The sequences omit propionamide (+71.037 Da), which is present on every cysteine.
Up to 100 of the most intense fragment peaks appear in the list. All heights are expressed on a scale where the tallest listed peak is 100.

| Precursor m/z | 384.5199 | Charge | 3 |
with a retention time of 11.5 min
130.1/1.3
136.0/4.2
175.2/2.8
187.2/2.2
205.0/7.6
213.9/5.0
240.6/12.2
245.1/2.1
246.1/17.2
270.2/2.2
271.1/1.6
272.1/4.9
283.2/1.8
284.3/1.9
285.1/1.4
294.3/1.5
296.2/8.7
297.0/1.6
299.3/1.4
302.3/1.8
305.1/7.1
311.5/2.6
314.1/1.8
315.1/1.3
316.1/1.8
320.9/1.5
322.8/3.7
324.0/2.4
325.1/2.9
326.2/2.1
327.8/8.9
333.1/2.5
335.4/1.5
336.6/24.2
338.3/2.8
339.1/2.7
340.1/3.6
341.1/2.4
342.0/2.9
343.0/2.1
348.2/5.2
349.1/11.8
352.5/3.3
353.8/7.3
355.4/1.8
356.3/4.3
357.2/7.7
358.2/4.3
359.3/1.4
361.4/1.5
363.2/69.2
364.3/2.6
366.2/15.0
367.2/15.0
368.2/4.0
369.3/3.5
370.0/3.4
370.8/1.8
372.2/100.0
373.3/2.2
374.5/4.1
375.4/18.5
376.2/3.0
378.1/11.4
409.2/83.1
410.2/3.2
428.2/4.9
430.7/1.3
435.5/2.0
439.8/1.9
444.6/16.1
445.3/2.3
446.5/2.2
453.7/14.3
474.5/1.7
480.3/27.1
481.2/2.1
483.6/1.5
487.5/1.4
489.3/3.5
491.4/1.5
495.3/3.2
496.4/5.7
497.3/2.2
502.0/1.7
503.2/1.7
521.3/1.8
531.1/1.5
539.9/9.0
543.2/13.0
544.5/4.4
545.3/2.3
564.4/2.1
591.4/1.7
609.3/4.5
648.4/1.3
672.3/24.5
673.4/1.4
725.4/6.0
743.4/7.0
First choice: RAEADEAYAR, 0.99
Mods: none
Chemical formula: C47H74N16O18
Theoretical neutral mass: 1150.5367 Da
Mass error: +1.0 ppm
Explained intensity: 62%
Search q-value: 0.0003
Measured neutral mass: 1150.538 Da
Residues the ladder does not order: R1-E3
Labelled peaks: 175.2 -> y(1)+; 246.1 -> y(2)+; 409.2 -> y(3)+; 480.3 -> y(4)+; 240.6 -> y(4)++; 609.3 -> y(5)+; 357.2 -> b(3)+; 428.2 -> b(4)+; 543.2 -> b(5)+; 672.3 -> b(6)+; 336.6 -> b(6)++; 743.4 -> b(7)+; 372.2 -> b(7)++; 296.2 -> y(5)-H2O++; 340.1 -> b(3)-NH3+; 327.8 -> b(6)-H2O++; 444.6 -> b(8)-H2O++; 363.2 -> y(6)++ or b(7)-H2O++; 453.7 -> b(8)++ or y(8)-H2O++; 136.0 -> immonium Y; 481.2 -> y(4)+ isotope; 673.4 -> b(6)+ isotope

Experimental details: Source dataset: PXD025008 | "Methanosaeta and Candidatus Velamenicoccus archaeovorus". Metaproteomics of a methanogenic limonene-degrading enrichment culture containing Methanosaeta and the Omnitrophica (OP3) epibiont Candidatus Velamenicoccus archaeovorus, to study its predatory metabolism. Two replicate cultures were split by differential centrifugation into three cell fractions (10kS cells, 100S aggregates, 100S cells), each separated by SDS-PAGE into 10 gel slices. The sample: run type: fraction series; organism: Methanosaeta and Candidatus Velamenicoccus archaeovorus (enrichment culture); material: cells; medium: methanogenic medium with limonene as carbon source; fraction: gel slice 02. Digestion was done with trypsin. Precursors were fragmented using CID; instrument: LTQ Orbitrap Velos. Fragment m/z values are accurate only to about 0.5.